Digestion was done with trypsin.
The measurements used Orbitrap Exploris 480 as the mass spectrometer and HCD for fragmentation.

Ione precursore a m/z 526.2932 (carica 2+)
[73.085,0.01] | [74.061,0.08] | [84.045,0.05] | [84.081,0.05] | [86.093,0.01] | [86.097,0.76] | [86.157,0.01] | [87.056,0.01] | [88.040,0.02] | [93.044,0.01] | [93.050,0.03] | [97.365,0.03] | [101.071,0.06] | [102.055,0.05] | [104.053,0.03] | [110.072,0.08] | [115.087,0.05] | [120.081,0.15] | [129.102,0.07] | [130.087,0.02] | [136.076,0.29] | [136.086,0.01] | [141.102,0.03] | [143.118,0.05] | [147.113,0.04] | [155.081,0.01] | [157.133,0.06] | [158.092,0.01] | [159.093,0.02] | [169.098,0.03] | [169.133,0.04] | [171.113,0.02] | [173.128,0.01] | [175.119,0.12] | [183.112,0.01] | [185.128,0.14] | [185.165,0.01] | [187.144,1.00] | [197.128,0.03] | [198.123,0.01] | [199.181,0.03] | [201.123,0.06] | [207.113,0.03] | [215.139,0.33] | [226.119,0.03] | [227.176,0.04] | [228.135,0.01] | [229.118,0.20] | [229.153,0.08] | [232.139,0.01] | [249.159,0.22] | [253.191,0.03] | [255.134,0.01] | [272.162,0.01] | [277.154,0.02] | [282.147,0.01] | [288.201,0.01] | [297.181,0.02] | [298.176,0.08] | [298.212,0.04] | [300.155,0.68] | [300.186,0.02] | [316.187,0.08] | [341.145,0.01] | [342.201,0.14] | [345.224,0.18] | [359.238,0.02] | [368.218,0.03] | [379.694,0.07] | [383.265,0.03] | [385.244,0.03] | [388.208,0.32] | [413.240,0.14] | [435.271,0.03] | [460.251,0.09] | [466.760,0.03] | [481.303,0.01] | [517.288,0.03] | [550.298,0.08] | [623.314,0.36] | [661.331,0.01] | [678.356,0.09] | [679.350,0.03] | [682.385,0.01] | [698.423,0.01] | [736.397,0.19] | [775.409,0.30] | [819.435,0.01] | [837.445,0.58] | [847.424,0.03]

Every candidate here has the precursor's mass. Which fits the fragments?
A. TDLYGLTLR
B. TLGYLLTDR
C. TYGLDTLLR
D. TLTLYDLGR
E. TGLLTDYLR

Best fit: D

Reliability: 99%
Fragment matches:
- a2, 187.14
- imm L/I, 86.10
- y7, 837.45
- y5, 623.31
- b2, 215.14
- imm Y, 136.08
- internal LY-CO, 249.16
- internal DL, 229.12
- y6, 736.40
- y3, 345.22
- y1, 175.12
- y4, 460.25
- b3-H2O, 298.18
- b3, 316.19
- a1, 74.06
- internal DL-CO, 201.12
- internal LG-CO, 143.12
- precursor-H2O²⁺, 517.29
- b2-H2O, 197.13
- y8-H2O²⁺, 466.76
- imm D, 88.04
- internal LY, 277.15
- internal LG, 171.11
- y7-H2O, 819.44
- y1-NH3, 158.09
- y2, 232.14